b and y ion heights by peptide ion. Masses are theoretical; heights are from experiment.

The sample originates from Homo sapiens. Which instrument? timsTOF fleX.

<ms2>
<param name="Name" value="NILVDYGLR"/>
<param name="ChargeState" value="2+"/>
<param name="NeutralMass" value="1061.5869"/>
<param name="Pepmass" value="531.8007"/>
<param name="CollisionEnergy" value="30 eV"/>
<masses>948.551 888.483 835.467 722.383 555.314</masses>
<heights>76 32 100 37 92</heights>
<assignment>"y8" "b8" "y7" "y6" "b5"</assignment>
</ms2>

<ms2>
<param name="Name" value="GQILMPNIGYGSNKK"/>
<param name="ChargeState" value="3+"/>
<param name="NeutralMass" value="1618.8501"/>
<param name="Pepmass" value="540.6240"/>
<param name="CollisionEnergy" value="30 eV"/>
<masses>1077.569 980.516 867.476 866.473 754.392 753.389</masses>
<heights>100 43 43 64 21 18</heights>
<assignment>"y10" "y9" "b8" "y8" "b7" "y7"</assignment>
</ms2>

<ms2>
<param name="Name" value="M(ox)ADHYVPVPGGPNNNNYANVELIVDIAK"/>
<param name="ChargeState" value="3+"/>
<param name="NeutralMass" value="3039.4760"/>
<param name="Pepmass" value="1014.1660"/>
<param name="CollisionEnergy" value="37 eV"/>
<masses>1192.042 1154.600 1140.514 1113.651 1070.979 1056.540 1026.471 1021.445 999.608 979.503 950.992 929.419 928.905 900.540 847.373 845.444 733.297</masses>
<heights>52 46 47 22 100 71 38 34 40 61 79 69 46 38 51 24 75</heights>
<assignment>"b22++" "y22++" "b11" "y10" "b20++" "y20++" "b9" "b19++" "y9" "y18++" "y17++" "b8" "b17++" "y8" "b16++" "y15++" "b6"</assignment>
</ms2>

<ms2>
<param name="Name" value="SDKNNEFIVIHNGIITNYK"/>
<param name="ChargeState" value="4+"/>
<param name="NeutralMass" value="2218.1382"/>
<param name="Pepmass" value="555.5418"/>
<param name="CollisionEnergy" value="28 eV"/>
<masses>1059.558 1047.510 948.442 922.499 791.405 688.290</masses>
<heights>100 48 23 98 44 92</heights>
<assignment>"y9" "b9" "b8" "y8" "b14++" "b6"</assignment>
</ms2>

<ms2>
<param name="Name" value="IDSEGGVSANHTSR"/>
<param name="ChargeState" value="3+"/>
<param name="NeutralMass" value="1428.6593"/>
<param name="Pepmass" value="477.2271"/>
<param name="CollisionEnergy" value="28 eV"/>
<masses>1114.524 985.481 928.460 871.438 559.236</masses>
<heights>10 100 22 24 10</heights>
<assignment>"y11" "y10" "y9" "y8" "b6"</assignment>
</ms2>

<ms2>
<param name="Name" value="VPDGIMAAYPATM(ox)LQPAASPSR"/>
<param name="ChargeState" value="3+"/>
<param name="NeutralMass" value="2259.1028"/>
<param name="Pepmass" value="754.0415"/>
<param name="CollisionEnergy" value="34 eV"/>
<masses>1342.678 1174.589 1086.529 1032.498 1015.492 926.505 918.439 889.932 753.375</masses>
<heights>15 62 44 68 56 53 100 65 82</heights>
<assignment>"y13" "y11" "b11" "y20++" "b10" "y9" "b9" "y17++" "y14++"</assignment>
</ms2>

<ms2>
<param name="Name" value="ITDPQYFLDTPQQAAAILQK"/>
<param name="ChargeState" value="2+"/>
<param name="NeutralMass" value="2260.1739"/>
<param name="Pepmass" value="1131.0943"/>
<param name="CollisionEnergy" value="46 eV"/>
<masses>1093.520 1067.621 978.493 970.568 865.409</masses>
<heights>92 94 78 20 100</heights>
<assignment>"b9" "y10" "b8" "y9" "b7"</assignment>
</ms2>

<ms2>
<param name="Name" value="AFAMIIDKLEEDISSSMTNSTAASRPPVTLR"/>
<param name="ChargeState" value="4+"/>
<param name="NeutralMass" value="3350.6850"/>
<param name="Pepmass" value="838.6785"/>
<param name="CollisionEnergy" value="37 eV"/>
<masses>1231.613 1175.071 1132.607 1110.550 1048.998 1046.029 1003.565 991.976 988.515 941.452 931.973 890.480 888.457 844.941 584.844</masses>
<heights>17 53 7 29 7 40 78 17 35 56 23 16 100 65 27</heights>
<assignment>"y23++" "y22++" "b10" "y21++" "b19++" "y20++" "b9" "b18++" "y19++" "b17++" "y18++" "b8" "y17++" "y16++" "y11++"</assignment>
</ms2>

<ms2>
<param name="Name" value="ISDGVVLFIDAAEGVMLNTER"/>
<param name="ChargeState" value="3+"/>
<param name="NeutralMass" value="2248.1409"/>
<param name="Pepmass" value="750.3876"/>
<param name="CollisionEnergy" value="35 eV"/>
<masses>1201.646 1130.609 1119.546 1068.536 1059.572 1048.509 1025.020 944.545 919.467 862.445 831.461 763.377 709.851</masses>
<heights>16 39 26 66 57 46 51 17 54 82 45 28 100</heights>
<assignment>"b12" "b11" "y10" "y20++" "b10" "y9" "y19++" "b9" "y8" "y7" "b8" "y6" "y13++"</assignment>
</ms2>

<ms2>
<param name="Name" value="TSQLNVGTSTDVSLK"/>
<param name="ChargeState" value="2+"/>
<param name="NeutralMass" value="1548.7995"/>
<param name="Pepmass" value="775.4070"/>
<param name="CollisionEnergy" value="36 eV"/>
<masses>1233.668 1203.585 1120.584 1104.517 1006.542 989.490 907.473 888.442 850.452</masses>
<heights>22 24 33 66 100 41 57 30 55</heights>
<assignment>"y12" "b12" "y11" "b11" "y10" "b10" "y9" "b9" "y8"</assignment>
</ms2>

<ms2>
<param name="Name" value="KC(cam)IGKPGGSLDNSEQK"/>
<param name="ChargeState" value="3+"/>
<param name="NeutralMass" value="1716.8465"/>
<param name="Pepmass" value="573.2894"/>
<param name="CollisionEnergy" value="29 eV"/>
<masses>1131.528 1034.475 977.453 920.432 833.400 795.383</masses>
<heights>72 81 58 100 31 42</heights>
<assignment>"y11" "y10" "y9" "y8" "y7" "y15++"</assignment>
</ms2>